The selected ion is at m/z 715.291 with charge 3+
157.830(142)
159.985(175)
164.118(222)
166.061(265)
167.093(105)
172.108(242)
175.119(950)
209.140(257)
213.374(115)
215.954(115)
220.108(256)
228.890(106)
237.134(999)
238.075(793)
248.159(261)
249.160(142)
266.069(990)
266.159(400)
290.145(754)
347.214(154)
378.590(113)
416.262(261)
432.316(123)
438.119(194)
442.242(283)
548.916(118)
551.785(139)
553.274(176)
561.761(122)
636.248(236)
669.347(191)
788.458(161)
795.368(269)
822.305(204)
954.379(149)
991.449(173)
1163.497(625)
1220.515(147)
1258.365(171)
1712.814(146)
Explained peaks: 175.119 = y1, 209.140 = a2, 237.134 = b2, 290.145 = y2, 636.248 = y5, 822.305 = y6, 954.379 = y15^2+, 1163.497 = y9, 1220.515 = y10
Peptide: VHTEC(+57.02)C(+57.02)HGDLLE(+57.02)C(+57.02)ADDR
Certainty: speculative, 15%
Close rivals: VHTEC(+57.02)C(+57.02)H(+57.02)GDLLEC(+57.02)ADDR [speculative, 15%]
Neutral mass: 2142.851 Da

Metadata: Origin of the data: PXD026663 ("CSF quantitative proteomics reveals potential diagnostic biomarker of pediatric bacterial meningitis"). The biological source of the sample is Homo sapiens. Recorded for this sample: material: cerebrospinal fluid. The digestion used trypsin. Measured on Q Exactive. Where isotope peaks gave a fragment's charge, it was converted to its singly charged m/z.